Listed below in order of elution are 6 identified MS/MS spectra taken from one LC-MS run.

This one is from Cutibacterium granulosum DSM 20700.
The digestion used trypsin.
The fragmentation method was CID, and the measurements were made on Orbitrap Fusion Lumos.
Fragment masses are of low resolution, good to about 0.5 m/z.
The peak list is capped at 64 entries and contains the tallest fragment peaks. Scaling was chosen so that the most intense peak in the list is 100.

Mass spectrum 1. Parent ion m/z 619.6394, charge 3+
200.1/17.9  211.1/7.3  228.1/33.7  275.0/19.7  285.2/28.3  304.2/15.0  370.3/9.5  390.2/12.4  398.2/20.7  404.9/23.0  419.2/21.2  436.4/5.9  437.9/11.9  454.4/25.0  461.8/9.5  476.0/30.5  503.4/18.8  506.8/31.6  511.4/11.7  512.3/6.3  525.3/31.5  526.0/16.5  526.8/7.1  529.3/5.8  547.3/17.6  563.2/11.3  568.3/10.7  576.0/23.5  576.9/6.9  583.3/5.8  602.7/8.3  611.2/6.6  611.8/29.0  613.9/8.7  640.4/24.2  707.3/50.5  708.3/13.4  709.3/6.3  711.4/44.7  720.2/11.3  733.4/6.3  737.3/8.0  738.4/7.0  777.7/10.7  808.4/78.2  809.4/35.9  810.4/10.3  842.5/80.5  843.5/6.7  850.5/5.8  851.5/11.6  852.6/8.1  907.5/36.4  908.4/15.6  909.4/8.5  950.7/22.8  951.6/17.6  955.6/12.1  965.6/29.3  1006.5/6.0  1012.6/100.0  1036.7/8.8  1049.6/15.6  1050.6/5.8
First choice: LTHLPTGMVVTC[+57.0215]QDER
P(correct): 0.99
PTMs: carbamidomethylation on C12
Chemical formula: C77H129N23O26S2
Monoisotopic mass: 1855.8921 Da
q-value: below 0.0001
Species: Cutibacterium granulosum
Peaks accounted for:
* 304.2 = y2
* 404.9 = y6++
* 419.2 = y3
* 454.4 = y7++
* 476.0 = b9++
* 525.3 = b10++
* 529.3 = y4-H2O
* 547.3 = y4
* 576.0 = b11++
* 613.9 = p-H2O+++
* 707.3 = y5
* 708.3 = y5 M+1
* 720.2 = b13++
* 777.7 = b14++
* 808.4 = y6
* 809.4 = y6 M+1
* 851.5 = b8
* 852.6 = b8 M+1
* 907.5 = y7
* 908.4 = y7 M+1
* 950.7 = b9
* 951.6 = b9 M+1
* 1006.5 = y8
* 1049.6 = b10
* 1050.6 = b10 M+1

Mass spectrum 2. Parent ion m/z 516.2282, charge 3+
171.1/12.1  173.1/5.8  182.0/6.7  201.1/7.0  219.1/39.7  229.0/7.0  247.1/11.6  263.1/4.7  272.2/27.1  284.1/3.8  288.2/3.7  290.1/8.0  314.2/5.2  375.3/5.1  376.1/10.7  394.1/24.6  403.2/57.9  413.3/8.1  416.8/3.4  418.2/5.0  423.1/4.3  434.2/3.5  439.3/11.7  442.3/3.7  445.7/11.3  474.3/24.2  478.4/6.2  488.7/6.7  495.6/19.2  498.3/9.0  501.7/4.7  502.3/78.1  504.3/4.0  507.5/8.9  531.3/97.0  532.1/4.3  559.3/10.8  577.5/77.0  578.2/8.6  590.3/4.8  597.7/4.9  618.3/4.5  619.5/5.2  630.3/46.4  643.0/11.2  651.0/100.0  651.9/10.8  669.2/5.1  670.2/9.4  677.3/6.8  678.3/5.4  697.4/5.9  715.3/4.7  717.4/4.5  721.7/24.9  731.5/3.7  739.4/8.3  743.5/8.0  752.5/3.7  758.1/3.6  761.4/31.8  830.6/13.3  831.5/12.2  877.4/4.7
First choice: DMM[+15.9949]YLSLSYDHR
P(correct): 0.85
Other contenders: DM[+15.9949]MYLSLSYDHR (prob. 0.15)
The peaks do not settle the modification site.
PTMs: oxidation on M3
Chemical formula: C66H99N17O22S2
Monoisotopic mass: 1545.6592 Da
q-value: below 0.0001
Peaks accounted for for the leading candidate:
* 219.1 = a2
* 247.1 = b2
* 376.1 = b3-H2O
* 394.1 = b3
* 439.3 = y7++
* 495.6 = y8++
* 577.5 = y9++
* 590.3 = y4
* 618.3 = b10++
* 651.0 = y10++
* 670.2 = b5
* 677.3 = y5
* 739.4 = b6-H2O
* 877.4 = y7

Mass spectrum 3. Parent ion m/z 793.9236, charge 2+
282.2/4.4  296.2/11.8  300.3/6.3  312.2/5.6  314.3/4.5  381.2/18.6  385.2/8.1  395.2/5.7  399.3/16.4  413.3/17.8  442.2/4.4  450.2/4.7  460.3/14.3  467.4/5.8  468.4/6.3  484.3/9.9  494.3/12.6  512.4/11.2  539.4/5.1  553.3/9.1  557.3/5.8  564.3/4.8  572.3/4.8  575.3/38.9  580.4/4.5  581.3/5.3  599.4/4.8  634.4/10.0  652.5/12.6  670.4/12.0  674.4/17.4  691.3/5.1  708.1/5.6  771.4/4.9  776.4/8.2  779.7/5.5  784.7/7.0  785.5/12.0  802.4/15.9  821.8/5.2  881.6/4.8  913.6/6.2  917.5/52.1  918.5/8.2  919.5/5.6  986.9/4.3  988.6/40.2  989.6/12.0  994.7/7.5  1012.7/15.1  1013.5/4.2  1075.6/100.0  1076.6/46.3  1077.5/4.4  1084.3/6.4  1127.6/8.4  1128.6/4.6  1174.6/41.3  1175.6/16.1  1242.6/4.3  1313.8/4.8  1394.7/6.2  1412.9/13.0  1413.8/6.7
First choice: ISIVVSADQVDDAVR
P(correct): 0.99
PTMs: none
Chemical formula: C67H115N19O25
Monoisotopic mass: 1585.8312 Da
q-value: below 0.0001
Peaks accounted for:
* 296.2 = b3-H2O
* 314.3 = b3
* 385.2 = a4
* 395.2 = b4-H2O
* 413.3 = b4
* 460.3 = y4
* 484.3 = a5
* 494.3 = b5-H2O
* 512.4 = b5
* 557.3 = y5-H2O
* 575.3 = y5
* 581.3 = b6-H2O
* 599.4 = b6
* 652.5 = b7-H2O
* 670.4 = b7
* 674.4 = y6
* 802.4 = y7
* 913.6 = b9
* 917.5 = y8
* 918.5 = y8 M+1
* 988.6 = y9
* 989.6 = y9 M+1
* 994.7 = b10-H2O
* 1012.7 = b10
* 1013.5 = b10 M+1
* 1075.6 = y10
* 1076.6 = y10 M+1
* 1127.6 = b11
* 1128.6 = b11 M+1
* 1174.6 = y11
* 1175.6 = y11 M+1
* 1242.6 = b12
* 1313.8 = b13
* 1394.7 = b14-H2O
* 1412.9 = b14
* 1413.8 = b14 M+1

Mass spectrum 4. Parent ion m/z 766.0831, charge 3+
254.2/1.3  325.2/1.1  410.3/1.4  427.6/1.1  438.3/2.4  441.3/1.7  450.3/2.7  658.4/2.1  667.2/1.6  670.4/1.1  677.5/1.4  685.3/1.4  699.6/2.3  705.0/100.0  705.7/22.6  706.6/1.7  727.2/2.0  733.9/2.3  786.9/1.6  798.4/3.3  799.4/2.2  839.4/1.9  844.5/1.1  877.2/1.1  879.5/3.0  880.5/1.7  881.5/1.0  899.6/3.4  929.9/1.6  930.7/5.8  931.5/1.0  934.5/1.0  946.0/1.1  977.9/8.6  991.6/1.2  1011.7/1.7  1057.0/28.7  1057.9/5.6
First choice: ALPGVTWEQTNRVDDLLAAVK
P(correct): 0.90
PTMs: none
Chemical formula: C102H166N28O32
Monoisotopic mass: 2295.2223 Da
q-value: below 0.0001
Species: Cutibacterium granulosum
Peaks accounted for:
* 438.3 = b5
* 705.0 = y19+++
* 879.5 = y15++
* 1057.0 = y19++

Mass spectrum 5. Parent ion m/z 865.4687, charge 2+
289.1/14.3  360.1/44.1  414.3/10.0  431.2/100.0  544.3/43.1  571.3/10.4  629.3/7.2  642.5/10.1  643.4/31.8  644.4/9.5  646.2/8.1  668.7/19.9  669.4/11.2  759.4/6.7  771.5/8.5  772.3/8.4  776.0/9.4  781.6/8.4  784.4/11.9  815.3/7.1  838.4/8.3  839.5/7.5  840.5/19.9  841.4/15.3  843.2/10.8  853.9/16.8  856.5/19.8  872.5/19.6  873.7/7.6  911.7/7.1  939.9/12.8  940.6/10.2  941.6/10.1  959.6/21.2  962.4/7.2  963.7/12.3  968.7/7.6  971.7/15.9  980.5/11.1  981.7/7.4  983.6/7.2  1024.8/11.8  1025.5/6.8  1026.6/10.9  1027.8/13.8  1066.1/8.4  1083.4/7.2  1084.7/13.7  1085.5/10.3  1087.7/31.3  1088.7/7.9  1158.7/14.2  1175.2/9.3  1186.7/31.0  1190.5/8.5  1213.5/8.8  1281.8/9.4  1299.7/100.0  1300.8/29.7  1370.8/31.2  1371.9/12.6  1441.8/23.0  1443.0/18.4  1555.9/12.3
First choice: NMLASEIVTQVLAANR
P(correct): 0.99
PTMs: none
Chemical formula: C73H128N22O24S
Monoisotopic mass: 1728.9193 Da
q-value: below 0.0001
Species: Cutibacterium granulosum
Peaks accounted for:
* 289.1 = y2
* 360.1 = y3
* 414.3 = y4-NH3
* 431.2 = y4
* 544.3 = y5
* 629.3 = b6-NH3
* 643.4 = y6
* 644.4 = y6 M+1
* 646.2 = b6
* 759.4 = b7
* 771.5 = y7
* 840.5 = b8-H2O
* 856.5 = p-H2O++
* 872.5 = y8
* 959.6 = b9
* 971.7 = y9
* 1084.7 = y10
* 1085.5 = y10 M+1
* 1087.7 = b10
* 1088.7 = b10 M+1
* 1186.7 = b11
* 1213.5 = y11
* 1281.8 = b12-H2O
* 1299.7 = b12
* 1370.8 = b13
* 1441.8 = b14
* 1555.9 = b15

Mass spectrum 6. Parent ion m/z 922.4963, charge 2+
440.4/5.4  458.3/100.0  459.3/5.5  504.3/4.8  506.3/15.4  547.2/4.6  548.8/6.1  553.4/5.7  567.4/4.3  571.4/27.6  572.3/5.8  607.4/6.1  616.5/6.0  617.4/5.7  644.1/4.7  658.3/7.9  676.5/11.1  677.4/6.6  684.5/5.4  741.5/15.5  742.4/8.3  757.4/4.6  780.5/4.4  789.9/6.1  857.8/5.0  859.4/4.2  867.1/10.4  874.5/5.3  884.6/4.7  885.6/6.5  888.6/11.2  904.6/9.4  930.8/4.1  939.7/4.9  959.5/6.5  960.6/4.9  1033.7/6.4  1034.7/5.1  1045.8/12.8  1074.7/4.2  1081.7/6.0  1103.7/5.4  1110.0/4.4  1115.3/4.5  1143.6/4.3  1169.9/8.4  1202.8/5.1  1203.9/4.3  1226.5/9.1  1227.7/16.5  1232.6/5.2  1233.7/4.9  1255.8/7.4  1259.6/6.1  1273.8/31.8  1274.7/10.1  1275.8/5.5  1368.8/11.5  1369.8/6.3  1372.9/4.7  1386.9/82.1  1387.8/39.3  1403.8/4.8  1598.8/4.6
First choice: LSAAEVADQAFGLIPDVK
P(correct): 0.99
PTMs: none
Chemical formula: C83H134N20O27
Monoisotopic mass: 1842.9727 Da
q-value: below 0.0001
Species: Cutibacterium granulosum
Peaks accounted for:
* 440.4 = y4-H2O
* 458.3 = y4
* 459.3 = y4 M+1
* 571.4 = b6 or y5
* 684.5 = y6
* 741.5 = y7
* 742.4 = y7 M+1
* 757.4 = b8
* 885.6 = b9
* 888.6 = y8
* 959.5 = y9
* 960.6 = y9 M+1
* 1103.7 = b11
* 1143.6 = b12-NH3
* 1202.8 = y11
* 1203.9 = y11 M+1
* 1273.8 = y12
* 1274.7 = y12 M+1
* 1368.8 = b14-H2O
* 1372.9 = y13
* 1386.9 = b14
* 1387.8 = b14 M+1
* 1598.8 = b16